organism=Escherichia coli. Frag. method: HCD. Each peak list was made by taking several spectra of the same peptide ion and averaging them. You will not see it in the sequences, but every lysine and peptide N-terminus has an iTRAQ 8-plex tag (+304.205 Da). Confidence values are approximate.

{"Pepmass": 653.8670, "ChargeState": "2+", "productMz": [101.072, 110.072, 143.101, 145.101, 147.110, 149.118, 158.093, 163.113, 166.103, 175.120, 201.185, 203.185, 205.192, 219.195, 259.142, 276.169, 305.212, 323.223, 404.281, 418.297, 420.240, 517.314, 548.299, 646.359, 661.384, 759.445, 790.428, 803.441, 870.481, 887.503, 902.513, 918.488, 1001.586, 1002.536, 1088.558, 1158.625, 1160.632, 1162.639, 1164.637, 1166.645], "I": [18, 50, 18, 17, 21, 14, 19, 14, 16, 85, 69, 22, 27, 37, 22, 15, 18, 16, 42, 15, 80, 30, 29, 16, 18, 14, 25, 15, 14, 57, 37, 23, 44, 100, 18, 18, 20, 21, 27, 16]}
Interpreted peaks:
y1 +R: 175.120
y2 +T: 276.169
y4 +QI: 517.314
y5 +E: 646.359
y6 +L: 759.445
y7 +Q: 887.503
b1 +D: 420.240
b2 +Q: 548.299
b3 +L: 661.384
b4 +E: 790.428
b5 +Q: 918.488
y1-NH3: 158.093
y2-NH3: 259.142
y7-NH3: 870.481
imm(Q): 101.072
whole tag: 305.212
Sequences that fit:
* DQLEQITR (secure, 99%)
Elemental formula: C48[13C]7H95N16[15N]O19; Intensity explained: 41%; Protein's organism: Escherichia coli